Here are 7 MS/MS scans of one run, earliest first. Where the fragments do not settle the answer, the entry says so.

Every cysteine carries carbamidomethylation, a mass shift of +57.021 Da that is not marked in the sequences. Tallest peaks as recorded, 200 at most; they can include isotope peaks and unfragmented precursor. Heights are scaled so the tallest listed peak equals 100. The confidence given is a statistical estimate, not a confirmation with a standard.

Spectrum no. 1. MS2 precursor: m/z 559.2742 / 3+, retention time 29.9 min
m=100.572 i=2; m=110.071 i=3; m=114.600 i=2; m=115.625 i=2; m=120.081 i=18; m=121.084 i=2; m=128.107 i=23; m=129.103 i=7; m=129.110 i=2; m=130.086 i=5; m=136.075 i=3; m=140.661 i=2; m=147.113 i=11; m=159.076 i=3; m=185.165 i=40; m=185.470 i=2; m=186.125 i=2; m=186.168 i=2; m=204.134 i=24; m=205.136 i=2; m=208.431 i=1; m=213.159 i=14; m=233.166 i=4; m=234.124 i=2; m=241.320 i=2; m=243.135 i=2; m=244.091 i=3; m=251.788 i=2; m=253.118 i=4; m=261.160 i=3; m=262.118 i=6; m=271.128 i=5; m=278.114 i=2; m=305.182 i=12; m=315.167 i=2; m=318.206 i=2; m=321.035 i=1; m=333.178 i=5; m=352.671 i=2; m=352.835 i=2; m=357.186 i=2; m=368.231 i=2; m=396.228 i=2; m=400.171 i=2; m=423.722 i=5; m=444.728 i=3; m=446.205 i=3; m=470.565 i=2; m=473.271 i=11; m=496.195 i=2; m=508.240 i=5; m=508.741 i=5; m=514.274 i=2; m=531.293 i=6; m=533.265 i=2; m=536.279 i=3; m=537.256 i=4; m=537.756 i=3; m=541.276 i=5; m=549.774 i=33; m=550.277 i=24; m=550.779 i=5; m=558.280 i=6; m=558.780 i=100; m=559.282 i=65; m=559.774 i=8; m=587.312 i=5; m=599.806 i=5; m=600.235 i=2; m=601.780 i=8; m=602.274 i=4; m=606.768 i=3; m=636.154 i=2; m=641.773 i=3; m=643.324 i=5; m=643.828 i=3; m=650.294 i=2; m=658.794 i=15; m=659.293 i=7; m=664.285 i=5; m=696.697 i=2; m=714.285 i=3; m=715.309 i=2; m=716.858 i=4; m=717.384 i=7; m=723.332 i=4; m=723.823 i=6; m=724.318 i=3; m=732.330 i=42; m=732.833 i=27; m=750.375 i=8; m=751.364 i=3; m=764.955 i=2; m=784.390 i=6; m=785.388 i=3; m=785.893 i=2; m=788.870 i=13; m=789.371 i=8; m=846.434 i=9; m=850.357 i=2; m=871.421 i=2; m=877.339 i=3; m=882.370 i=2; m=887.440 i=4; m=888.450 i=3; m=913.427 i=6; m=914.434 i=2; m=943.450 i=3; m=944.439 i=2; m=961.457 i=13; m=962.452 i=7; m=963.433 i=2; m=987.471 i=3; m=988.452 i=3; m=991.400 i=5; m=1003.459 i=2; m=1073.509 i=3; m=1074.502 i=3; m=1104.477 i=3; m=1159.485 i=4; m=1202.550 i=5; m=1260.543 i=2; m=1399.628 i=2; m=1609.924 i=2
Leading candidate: VLFNEGEHYNPATGK
Assignment confidence: 0.99
Chemical formula: C75H110N20O24
Measured neutral mass: 1674.801 Da
Assigned peaks:
| m/z | ion |
|---|---|
| 147.113 | y1 +K |
| 204.134 | y2 +G |
| 305.182 | y3 +T |
| 473.271 | y5 +PA |
| 587.312 | y6 +N |
| 750.375 | y7 +Y |
| 887.440 | y8 +H |
| 1073.509 | y10 +GE |
| 537.256 | y10++ |
| 1202.550 | y11 +E |
| 601.780 | y11++ |
| 658.794 | y12++ +N |
| 732.330 | y13++ +F |
| 788.870 | y14++ +L |
| 213.159 | b2 +VL |
| 602.274 | b10++ |
| 129.103 | y1-H2O |
| 130.086 | y1-NH3 |
| 186.125 | y2-H2O |
| 650.294 | y12-NH3++ |
| 723.332 | y13-H2O++ |
| 723.823 | y13-NH3++ |
| 185.165 | a2 |
| 159.076 | internal TG |
| 233.166 | internal LF-CO |
| 234.124 | internal FN-CO |
| 244.091 | internal NE |
| 261.160 | internal LF |
| 262.118 | internal FN |
| 278.114 | internal YN |
| 446.205 | internal YNPA |
| 110.071 | imm H |
| 120.081 | imm F |
| 136.075 | imm Y |
| 121.084 | imm F isotope |
| 186.168 | a2 isotope |
| 205.136 | y2 isotope |
| 537.756 | y10++ isotope |
| 659.293 | y12++ isotope |
| 732.833 | y13++ isotope |
| 789.371 | y14++ isotope |
| 888.450 | y8 isotope |

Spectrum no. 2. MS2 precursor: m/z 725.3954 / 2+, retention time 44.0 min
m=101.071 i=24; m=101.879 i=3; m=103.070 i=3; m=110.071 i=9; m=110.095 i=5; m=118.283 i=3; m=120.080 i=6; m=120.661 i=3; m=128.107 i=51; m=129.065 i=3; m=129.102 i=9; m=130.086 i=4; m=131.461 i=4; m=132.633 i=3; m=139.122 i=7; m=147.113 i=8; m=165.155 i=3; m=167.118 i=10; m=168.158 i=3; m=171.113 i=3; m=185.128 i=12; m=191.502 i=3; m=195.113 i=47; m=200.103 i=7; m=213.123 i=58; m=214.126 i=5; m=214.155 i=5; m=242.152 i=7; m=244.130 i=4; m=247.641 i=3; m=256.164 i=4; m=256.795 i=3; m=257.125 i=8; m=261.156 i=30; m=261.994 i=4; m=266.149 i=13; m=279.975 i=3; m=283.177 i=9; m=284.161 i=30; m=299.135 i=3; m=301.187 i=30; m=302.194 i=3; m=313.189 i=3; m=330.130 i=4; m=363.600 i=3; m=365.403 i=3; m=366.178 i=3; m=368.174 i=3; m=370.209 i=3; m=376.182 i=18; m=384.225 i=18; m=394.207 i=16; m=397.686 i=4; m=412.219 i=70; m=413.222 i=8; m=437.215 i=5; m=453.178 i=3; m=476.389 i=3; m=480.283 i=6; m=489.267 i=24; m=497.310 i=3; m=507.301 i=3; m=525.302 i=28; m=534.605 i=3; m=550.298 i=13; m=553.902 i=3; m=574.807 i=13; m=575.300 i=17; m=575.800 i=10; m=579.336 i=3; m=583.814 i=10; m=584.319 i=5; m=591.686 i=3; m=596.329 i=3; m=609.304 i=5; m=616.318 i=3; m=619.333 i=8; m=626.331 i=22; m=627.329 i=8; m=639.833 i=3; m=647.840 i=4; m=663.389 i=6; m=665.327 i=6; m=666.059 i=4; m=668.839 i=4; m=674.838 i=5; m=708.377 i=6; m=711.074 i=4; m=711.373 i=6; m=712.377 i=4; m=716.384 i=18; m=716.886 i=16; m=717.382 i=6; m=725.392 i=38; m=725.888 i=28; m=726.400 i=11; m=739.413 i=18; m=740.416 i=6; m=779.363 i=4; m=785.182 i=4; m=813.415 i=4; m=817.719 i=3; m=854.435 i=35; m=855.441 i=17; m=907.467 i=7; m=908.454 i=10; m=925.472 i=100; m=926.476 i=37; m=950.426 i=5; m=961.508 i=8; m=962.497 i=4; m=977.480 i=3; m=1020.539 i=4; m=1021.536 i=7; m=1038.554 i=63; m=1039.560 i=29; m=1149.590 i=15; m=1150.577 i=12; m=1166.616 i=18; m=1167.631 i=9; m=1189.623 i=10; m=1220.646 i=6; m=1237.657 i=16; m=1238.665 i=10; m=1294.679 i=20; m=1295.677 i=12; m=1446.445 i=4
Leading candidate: (+42.01)-LGAQLADLHLDNK
Assignment confidence: 0.90
Chemical formula: C63H104N18O21
Measured neutral mass: 1448.776 Da
Assigned peaks:
| m/z | ion |
|---|---|
| 147.113 | y1 +K |
| 261.156 | y2 +N |
| 376.182 | y3 +D |
| 489.267 | y4 +L |
| 626.331 | y5 +H |
| 739.413 | y6 +L |
| 370.209 | y6++ |
| 854.435 | y7 +D |
| 925.472 | y8 +A |
| 1038.554 | y9 +L |
| 1166.616 | y10 +Q |
| 583.814 | y10++ |
| 1237.657 | y11 +A |
| 619.333 | y11++ |
| 1294.679 | y12 +G |
| 647.840 | y12++ |
| 213.123 | b2 +(+42.01)-LG |
| 284.161 | b3 +A |
| 412.219 | b4 +Q |
| 525.302 | b5 +L |
| 711.373 | b7 +AD |
| 961.508 | b9 +LH |
| 1189.623 | b11 +LD |
| 129.102 | y1-H2O |
| 130.086 | y1-NH3 |
| 244.130 | y2-NH3 |
| 609.304 | y5-NH3 |
| 907.467 | y8-H2O |
| 908.454 | y8-NH3 |
| 1020.539 | y9-H2O |
| 1021.536 | y9-NH3 |
| 1149.590 | y10-NH3 |
| 574.807 | y10-H2O++ |
| 575.300 | y10-NH3++ |
| 195.113 | b2-H2O |
| 266.149 | b3-H2O |
| 394.207 | b4-H2O |
| 128.107 | a1 |
| 185.128 | a2 |
| 256.164 | a3 |
| 384.225 | a4 |
| 497.310 | a5 |
| 716.384 | precursor-H2O++ |
| 725.392 | precursor++ |
| 129.065 | internal GA |
| 200.103 | internal AQ |
| 214.155 | internal QL-CO |
| 242.152 | internal QL |
| 257.125 | internal GAQ |
| 313.189 | internal AQL |
| 366.178 | internal DLH |
| 437.215 | internal ADLH |
| 101.071 | imm Q |
| 110.071 | imm H |
| 214.126 | b2 isotope |
| 413.222 | b4 isotope |
| 575.800 | y10-NH3++ isotope |
| 584.319 | y10++ isotope |
| 627.329 | y5 isotope |
| 712.377 | b7 isotope |
| 716.886 | precursor-H2O++ isotope |
| 717.382 | precursor-H2O++ 2nd isotope |
| 725.888 | precursor++ isotope |
| 740.416 | y6 isotope |
| 855.441 | y7 isotope |
| 926.476 | y8 isotope |
| 1039.560 | y9 isotope |
| 1238.665 | y11 isotope |
| 1295.677 | y12 isotope |

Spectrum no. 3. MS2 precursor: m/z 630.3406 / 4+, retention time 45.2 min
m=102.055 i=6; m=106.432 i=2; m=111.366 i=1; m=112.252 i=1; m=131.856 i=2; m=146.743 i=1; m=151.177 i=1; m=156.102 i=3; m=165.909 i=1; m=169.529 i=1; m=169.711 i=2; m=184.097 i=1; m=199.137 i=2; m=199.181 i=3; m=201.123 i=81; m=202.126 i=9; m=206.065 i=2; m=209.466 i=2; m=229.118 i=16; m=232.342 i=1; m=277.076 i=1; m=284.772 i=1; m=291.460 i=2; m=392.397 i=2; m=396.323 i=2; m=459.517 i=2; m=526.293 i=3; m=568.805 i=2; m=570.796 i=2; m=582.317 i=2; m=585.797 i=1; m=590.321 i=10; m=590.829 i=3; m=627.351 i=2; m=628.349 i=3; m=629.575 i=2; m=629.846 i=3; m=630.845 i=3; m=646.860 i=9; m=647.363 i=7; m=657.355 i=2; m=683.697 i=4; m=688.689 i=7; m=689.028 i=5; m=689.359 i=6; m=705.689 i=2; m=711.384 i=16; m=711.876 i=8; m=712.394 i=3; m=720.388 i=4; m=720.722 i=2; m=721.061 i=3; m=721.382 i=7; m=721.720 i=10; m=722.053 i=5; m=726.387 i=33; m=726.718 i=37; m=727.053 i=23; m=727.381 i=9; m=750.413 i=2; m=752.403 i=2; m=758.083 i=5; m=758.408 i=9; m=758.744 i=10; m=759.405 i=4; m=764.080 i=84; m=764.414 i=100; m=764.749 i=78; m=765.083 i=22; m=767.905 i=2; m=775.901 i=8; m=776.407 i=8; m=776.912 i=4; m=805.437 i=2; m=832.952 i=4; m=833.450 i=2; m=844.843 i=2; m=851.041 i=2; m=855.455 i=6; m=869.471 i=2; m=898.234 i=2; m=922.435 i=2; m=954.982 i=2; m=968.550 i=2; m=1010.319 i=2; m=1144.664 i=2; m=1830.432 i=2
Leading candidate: DIILREDLEELQARYPNRFK
Assignment confidence: 0.90
Chemical formula: C112H180N32O34
Measured neutral mass: 2517.333 Da
Assigned peaks:
| m/z | ion |
|---|---|
| 526.293 | y8++ |
| 590.321 | y9++ +Q |
| 646.860 | y10++ +L |
| 711.384 | y11++ +E |
| 775.901 | y12++ +E |
| 688.689 | y16+++ |
| 726.387 | y17+++ +L |
| 764.080 | y18+++ +I |
| 229.118 | b2 +DI |
| 855.455 | b7 |
| 968.550 | b8 +L |
| 201.123 | a2 |
| 102.055 | imm E |
| 202.126 | a2 isotope |
| 647.363 | y10++ isotope |
| 689.028 | y16+++ isotope |
| 689.359 | y16+++ 2nd isotope |
| 726.718 | y17+++ isotope |
| 727.053 | y17+++ 2nd isotope |
| 764.414 | y18+++ isotope |
| 764.749 | y18+++ 2nd isotope |
| 765.083 | y18+++ 3rd isotope |
| 776.407 | y12++ isotope |
| 776.912 | y12++ 2nd isotope |

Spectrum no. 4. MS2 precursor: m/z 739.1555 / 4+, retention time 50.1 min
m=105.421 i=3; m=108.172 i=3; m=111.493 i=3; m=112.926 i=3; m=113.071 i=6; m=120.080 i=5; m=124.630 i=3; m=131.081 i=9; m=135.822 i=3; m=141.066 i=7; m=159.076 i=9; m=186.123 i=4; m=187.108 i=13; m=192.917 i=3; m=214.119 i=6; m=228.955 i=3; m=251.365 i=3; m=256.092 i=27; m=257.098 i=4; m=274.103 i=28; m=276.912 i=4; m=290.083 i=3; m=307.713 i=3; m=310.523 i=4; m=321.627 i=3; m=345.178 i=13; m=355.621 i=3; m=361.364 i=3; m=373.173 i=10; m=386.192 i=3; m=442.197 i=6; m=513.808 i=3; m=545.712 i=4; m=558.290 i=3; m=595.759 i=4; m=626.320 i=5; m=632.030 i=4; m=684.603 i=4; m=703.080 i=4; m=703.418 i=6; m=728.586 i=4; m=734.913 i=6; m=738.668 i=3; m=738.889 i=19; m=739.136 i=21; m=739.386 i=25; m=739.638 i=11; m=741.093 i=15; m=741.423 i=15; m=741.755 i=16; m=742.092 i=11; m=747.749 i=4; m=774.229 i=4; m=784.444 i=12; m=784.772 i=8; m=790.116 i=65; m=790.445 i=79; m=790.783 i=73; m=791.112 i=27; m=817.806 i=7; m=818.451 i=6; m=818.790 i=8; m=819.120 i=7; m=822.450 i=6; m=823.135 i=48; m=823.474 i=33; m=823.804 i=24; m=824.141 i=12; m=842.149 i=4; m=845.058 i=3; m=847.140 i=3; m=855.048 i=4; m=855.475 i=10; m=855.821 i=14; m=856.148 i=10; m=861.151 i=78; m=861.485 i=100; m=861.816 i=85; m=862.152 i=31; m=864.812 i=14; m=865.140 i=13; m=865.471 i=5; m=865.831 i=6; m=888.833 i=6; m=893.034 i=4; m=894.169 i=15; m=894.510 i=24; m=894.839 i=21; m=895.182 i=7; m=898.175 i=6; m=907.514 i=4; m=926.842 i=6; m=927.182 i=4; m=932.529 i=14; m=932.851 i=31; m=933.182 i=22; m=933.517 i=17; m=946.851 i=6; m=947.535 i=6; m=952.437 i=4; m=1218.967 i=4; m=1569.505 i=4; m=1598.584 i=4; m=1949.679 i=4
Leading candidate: GTDVNVFNTILTTRSYPQLRRVFQK
Assignment confidence: 0.90
Chemical formula: C132H213N39O38
Measured neutral mass: 2952.593 Da
Assigned peaks:
| m/z | ion |
|---|---|
| 703.080 | y17+++ |
| 741.093 | y18+++ +N |
| 790.116 | y19+++ +F |
| 823.135 | y20+++ +V |
| 861.151 | y21+++ +N |
| 894.169 | y22+++ +V |
| 932.529 | y23+++ +D |
| 159.076 | b2 +GT |
| 274.103 | b3 +D |
| 373.173 | b4 +V |
| 141.066 | b2-H2O |
| 256.092 | b3-H2O |
| 131.081 | a2 |
| 345.178 | a4 |
| 186.123 | internal VN-CO |
| 214.119 | internal VN |
| 120.080 | imm F |
| 257.098 | b3-H2O isotope |
| 703.418 | y17+++ isotope |
| 741.423 | y18+++ isotope |
| 741.755 | y18+++ 2nd isotope |
| 742.092 | y18+++ 3rd isotope |
| 790.445 | y19+++ isotope |
| 790.783 | y19+++ 2nd isotope |
| 791.112 | y19+++ 3rd isotope |
| 823.474 | y20+++ isotope |
| 823.804 | y20+++ 2nd isotope |
| 824.141 | y20+++ 3rd isotope |
| 861.485 | y21+++ isotope |
| 861.816 | y21+++ 2nd isotope |
| 862.152 | y21+++ 3rd isotope |
| 894.510 | y22+++ isotope |
| 894.839 | y22+++ 2nd isotope |

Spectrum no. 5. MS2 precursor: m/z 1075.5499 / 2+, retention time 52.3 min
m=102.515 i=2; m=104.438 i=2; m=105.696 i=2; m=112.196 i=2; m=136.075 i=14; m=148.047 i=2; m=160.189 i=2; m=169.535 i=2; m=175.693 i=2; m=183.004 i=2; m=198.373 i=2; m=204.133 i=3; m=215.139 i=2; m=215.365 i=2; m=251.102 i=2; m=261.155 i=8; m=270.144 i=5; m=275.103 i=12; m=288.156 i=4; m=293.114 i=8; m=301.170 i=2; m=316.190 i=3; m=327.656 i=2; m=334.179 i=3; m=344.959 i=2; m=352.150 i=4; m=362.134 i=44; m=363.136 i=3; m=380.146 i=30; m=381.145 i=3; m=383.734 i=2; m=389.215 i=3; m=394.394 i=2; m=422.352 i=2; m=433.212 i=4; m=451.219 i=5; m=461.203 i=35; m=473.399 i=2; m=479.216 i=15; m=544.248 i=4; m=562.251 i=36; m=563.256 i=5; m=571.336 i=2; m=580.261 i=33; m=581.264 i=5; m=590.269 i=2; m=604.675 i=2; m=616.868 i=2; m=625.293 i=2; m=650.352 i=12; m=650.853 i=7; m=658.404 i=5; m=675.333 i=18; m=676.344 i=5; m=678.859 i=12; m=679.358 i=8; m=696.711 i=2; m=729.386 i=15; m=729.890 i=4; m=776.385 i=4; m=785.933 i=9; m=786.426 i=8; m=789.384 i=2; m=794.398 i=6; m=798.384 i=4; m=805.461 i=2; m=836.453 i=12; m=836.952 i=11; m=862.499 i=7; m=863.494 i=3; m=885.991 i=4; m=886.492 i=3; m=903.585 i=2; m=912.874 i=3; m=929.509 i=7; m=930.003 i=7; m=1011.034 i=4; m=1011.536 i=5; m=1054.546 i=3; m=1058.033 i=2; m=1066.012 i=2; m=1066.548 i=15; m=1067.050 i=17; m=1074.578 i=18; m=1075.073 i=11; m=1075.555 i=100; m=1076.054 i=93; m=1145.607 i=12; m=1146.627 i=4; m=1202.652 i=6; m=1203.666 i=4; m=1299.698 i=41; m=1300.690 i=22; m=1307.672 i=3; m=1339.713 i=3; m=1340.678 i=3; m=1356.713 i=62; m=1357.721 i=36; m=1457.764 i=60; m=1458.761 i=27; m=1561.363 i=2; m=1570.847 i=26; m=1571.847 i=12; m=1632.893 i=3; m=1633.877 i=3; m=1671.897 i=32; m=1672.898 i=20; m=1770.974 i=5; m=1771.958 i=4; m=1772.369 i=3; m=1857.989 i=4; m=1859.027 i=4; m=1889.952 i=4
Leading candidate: (+42.01)-SYSVTLTGPGPWGFRLQGGK
Assignment confidence: 0.99
Chemical formula: C99H148N26O28
Measured neutral mass: 2149.085 Da
Assigned peaks:
| m/z | ion |
|---|---|
| 204.133 | y2 +GK |
| 261.155 | y3 +G |
| 389.215 | y4 +Q |
| 658.404 | y6 +RL |
| 805.461 | y7 +F |
| 862.499 | y8 +G |
| 1145.607 | y10 +PW |
| 1202.652 | y11 +G |
| 1299.698 | y12 +P |
| 650.352 | y12++ |
| 1356.713 | y13 +G |
| 678.859 | y13++ |
| 1457.764 | y14 +T |
| 729.386 | y14++ |
| 1570.847 | y15 +L |
| 785.933 | y15++ |
| 1671.897 | y16 +T |
| 836.453 | y16++ |
| 1770.974 | y17 +V |
| 885.991 | y17++ |
| 1857.989 | y18 +S |
| 929.509 | y18++ |
| 1011.034 | y19++ +Y |
| 293.114 | b2 +(+42.01)-SY |
| 380.146 | b3 +S |
| 479.216 | b4 +V |
| 580.261 | b5 +T |
| 794.398 | b7 +LT |
| 1889.952 | b17 |
| 1339.713 | y13-NH3 |
| 275.103 | b2-H2O |
| 362.134 | b3-H2O |
| 461.203 | b4-H2O |
| 562.251 | b5-H2O |
| 675.333 | b6-H2O |
| 776.385 | b7-H2O |
| 352.150 | a3 |
| 451.219 | a4 |
| 1066.548 | precursor-H2O++ |
| 1075.555 | precursor++ |
| 215.139 | internal TL |
| 251.102 | internal YS |
| 270.144 | internal SVT-H2O |
| 288.156 | internal SVT |
| 136.075 | imm Y |
| 363.136 | b3-H2O isotope |
| 381.145 | b3 isotope |
| 563.256 | b5-H2O isotope |
| 581.264 | b5 isotope |
| 650.853 | y12++ isotope |
| 679.358 | y13++ isotope |
| 729.890 | y14++ isotope |
| 836.952 | y16++ isotope |
| 886.492 | y17++ isotope |
| 930.003 | y18++ isotope |
| 1011.536 | y19++ isotope |
| 1067.050 | precursor-H2O++ isotope |
| 1076.054 | precursor++ isotope |
| 1357.721 | y13 isotope |
| 1458.761 | y14 isotope |
| 1571.847 | y15 isotope |
| 1672.898 | y16 isotope |

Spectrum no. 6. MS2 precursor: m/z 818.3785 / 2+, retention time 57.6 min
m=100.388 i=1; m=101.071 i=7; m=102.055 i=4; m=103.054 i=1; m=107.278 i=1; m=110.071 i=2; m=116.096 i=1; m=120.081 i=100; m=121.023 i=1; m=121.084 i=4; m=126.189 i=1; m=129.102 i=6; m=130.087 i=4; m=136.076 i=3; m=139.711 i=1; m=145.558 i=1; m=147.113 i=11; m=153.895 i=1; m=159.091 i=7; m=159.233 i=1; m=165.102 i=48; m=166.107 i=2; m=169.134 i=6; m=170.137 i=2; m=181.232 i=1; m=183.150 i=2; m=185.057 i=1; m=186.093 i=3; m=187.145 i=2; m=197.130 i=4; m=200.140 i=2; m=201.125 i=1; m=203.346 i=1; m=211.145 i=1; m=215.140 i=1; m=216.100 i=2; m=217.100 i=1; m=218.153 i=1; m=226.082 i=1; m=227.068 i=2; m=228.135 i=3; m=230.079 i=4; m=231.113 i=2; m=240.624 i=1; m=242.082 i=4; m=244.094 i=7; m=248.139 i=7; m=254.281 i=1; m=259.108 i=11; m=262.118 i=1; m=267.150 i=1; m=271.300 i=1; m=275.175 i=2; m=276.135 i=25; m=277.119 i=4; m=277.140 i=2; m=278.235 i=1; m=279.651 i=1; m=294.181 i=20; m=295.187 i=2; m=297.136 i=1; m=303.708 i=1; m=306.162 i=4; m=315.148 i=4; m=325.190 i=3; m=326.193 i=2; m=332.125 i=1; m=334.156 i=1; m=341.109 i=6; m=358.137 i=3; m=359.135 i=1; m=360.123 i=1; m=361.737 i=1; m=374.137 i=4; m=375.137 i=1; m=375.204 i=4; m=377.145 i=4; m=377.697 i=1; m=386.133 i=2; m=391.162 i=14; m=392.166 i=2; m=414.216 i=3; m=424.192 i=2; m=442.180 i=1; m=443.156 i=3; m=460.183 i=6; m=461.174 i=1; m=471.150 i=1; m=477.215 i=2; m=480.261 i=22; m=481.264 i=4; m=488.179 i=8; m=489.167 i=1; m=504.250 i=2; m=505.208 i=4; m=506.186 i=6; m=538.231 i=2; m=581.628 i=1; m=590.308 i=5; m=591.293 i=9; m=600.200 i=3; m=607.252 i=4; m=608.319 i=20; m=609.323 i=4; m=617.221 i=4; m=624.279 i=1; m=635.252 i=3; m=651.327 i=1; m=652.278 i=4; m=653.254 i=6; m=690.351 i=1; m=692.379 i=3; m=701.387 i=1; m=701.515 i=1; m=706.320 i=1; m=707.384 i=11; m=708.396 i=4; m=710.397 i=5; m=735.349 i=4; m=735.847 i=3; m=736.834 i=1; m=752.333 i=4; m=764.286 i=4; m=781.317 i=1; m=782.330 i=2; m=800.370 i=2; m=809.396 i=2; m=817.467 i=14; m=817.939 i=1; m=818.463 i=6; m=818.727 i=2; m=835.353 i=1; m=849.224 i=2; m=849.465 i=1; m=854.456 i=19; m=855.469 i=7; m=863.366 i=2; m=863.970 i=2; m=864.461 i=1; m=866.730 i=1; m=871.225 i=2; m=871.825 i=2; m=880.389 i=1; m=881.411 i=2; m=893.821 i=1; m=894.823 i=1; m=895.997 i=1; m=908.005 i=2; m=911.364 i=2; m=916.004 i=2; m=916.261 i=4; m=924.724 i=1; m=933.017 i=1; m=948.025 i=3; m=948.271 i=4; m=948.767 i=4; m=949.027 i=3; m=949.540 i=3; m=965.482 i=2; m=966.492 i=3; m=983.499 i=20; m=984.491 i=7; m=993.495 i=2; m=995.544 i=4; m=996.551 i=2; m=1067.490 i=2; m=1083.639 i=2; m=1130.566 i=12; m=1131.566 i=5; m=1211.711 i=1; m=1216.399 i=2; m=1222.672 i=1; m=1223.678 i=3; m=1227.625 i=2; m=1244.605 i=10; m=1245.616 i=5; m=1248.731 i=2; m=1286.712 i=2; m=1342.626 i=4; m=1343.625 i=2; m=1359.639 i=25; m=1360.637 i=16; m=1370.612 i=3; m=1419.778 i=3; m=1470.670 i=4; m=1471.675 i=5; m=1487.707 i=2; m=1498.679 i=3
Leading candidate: FQDNFEFVQWFK at M+1
Assignment confidence: 0.90
Chemical formula: C81H103N17O20
Measured neutral mass: 1634.742 Da (M+1 peak)
Assigned peaks:
| m/z | ion |
|---|---|
| 147.113 | y1 +K |
| 294.181 | y2 +F |
| 480.261 | y3 +W |
| 608.319 | y4 +Q |
| 707.384 | y5 +V |
| 854.456 | y6 +F |
| 983.499 | y7 +E |
| 1130.566 | y8 +F |
| 1244.605 | y9 +N |
| 1359.639 | y10 +D |
| 1487.707 | y11 +Q |
| 276.135 | b2 +FQ |
| 391.162 | b3 +D |
| 505.208 | b4 +N |
| 652.278 | b5 +F |
| 781.317 | b6 +E |
| 129.102 | y1-H2O |
| 130.087 | y1-NH3 |
| 590.308 | y4-H2O |
| 591.293 | y4-NH3 |
| 965.482 | y7-H2O |
| 735.349 | y11-H2O++ |
| 259.108 | b2-NH3 |
| 374.137 | b3-NH3 |
| 488.179 | b4-NH3 |
| 635.252 | b5-NH3 |
| 764.286 | b6-NH3 |
| 911.364 | b7-NH3 |
| 248.139 | a2 |
| 624.279 | a5 |
| 200.140 | internal VQ-CO |
| 216.100 | internal QD-CO |
| 228.135 | internal VQ |
| 230.079 | internal DN |
| 244.094 | internal QD |
| 262.118 | internal NF |
| 277.119 | internal FE |
| 306.162 | internal WF-CO |
| 315.148 | internal QW |
| 334.156 | internal WF |
| 358.137 | internal QDN |
| 375.204 | internal FVQ |
| 377.145 | internal DNF |
| 414.216 | internal VQW |
| 506.186 | internal DNFE |
| 538.231 | internal NFEF |
| 101.071 | imm Q |
| 102.055 | imm E |
| 120.081 | imm F |
| 159.091 | imm W |
| 121.084 | imm F isotope |
| 277.140 | b2 isotope |
| 295.187 | y2 isotope |
| 375.137 | b3-NH3 isotope |
| 392.166 | b3 isotope |
| 481.264 | y3 isotope |
| 609.323 | y4 isotope |
| 735.847 | y11-H2O++ isotope |
| 966.492 | y7-H2O isotope |
| 1131.566 | y8 isotope |
| 1245.616 | y9 isotope |
| 1360.637 | y10 isotope |

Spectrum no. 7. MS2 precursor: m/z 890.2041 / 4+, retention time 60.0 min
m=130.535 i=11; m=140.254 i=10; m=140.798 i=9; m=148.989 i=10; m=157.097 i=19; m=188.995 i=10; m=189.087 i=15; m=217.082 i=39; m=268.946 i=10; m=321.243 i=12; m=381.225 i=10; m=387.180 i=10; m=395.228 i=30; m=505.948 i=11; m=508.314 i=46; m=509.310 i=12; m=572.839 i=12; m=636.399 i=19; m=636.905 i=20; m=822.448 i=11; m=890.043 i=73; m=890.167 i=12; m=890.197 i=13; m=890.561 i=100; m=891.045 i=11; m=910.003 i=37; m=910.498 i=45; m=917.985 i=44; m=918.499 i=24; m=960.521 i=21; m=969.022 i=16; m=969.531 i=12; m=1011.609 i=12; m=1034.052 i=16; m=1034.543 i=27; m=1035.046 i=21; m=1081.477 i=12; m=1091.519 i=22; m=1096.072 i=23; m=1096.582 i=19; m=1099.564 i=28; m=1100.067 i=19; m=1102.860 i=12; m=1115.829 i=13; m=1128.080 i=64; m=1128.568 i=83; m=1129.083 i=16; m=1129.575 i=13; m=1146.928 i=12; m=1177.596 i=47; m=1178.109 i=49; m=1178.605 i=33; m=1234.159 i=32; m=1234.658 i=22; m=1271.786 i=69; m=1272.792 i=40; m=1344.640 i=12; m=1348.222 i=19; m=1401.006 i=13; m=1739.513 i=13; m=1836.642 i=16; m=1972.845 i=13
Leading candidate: SELSGNFEQVIVGMM(+15.99)TPTVLYDVQELRRAMK
Assignment confidence: 0.80
Runners-up: SELSGNFEQVIVGM(+15.99)MTPTVLYDVQELRRAMK (0.05)
Too few site-determining ions to place the modification firmly.
Measured neutral mass: 3556.787 Da
Assigned peaks for the first candidate:
| m/z | ion |
|---|---|
| 910.003 | y15++ |
| 960.521 | y16++ +T |
| 1034.052 | y17++ +M(+15.99) |
| 1099.564 | y18++ +M |
| 1128.080 | y19++ +G |
| 1177.596 | y20++ +V |
| 1234.159 | y21++ +I |
| 217.082 | b2 +SE |
| 1091.519 | b10 |
| 1096.072 | y19-CH4SO++ |
| 189.087 | a2 |
| 910.498 | y15++ isotope |
| 1096.582 | y19-CH4SO++ isotope |
| 1100.067 | y18++ isotope |
| 1234.658 | y21++ isotope |

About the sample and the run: Source species: Homo sapiens. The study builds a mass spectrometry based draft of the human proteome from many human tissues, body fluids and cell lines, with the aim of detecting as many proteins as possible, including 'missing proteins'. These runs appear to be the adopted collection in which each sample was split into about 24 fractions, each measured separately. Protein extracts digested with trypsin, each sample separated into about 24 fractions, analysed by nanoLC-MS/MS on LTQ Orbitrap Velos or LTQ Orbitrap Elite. For digestion, trypsin was used. Fragmentation was carried out by HCD.